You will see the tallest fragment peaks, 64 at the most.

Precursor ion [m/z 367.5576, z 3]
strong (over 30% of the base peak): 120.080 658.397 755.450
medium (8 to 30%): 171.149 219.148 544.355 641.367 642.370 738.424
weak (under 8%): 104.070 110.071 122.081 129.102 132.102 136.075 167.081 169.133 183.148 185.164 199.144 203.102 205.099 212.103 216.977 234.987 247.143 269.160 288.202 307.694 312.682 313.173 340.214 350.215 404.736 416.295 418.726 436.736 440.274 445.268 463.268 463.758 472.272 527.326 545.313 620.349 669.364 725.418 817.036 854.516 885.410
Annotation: y1 132.10, y2 288.20, y3 416.30, y4 544.36, y5 658.40, y6 755.45, y7 854.52, b2 247.14, y4-NH3 527.33, y5-NH3 641.37, y6-NH3 738.42, a2 219.15, internal-VV-CO 171.15, internal-VV 199.14, internal-PN 212.10, imm(F) 120.08
Best hit: FVVPNQKRL - 99%
PTMs: none; Chemical formula: C51H85N15O12; Calculated mass: 1099.6502 Da; Explained intensity: 76%; Cleavages seen: 7 of 8; Protein: Long-chain-fatty-acid--CoA ligase 4 (ACSL4, O60488); Location: 615-623; Order not shown by the fragments: F1-V2

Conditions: Recorded for this sample: organism: Homo sapiens infected with Mycobacterium bovis BCG; strain: THP-1; material: macrophage-like cells (PMA-differentiated); treatment: infection with BCG-GFP; extract: HLA class I-bound peptides (W6/32 immunoprecipitation); fraction: pooled odd HPLC fractions. Take into account that no protease digestion was applied to these peptides. Recorded on Orbitrap Fusion Lumos.